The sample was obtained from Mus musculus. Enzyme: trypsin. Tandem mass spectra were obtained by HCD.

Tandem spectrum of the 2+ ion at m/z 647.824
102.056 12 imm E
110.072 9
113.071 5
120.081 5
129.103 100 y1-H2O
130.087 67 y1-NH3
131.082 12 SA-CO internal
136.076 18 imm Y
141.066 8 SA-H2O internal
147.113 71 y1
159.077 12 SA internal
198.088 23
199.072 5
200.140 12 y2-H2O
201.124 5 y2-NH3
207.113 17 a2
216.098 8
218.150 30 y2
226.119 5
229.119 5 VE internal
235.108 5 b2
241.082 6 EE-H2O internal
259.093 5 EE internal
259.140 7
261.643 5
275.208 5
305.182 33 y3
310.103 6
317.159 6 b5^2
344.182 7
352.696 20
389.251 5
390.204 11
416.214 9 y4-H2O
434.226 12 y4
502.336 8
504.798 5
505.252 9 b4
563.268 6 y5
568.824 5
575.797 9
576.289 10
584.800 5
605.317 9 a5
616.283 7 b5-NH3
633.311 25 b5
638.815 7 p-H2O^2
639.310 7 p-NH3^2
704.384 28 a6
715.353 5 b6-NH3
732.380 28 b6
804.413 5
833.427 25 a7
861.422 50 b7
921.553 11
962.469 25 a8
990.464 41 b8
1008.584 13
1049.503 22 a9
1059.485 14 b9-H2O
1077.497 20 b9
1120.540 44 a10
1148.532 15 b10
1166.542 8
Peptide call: AYRNQVEESAK
How sure: 99%
Modified residues: none
Intensity explained: 80%
Cleavages seen: 8 of 10
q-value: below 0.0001
From protein: Sarcolemmal membrane-associated protein (Slmap, Q3URD3)
Observed mass: 1293.633 Da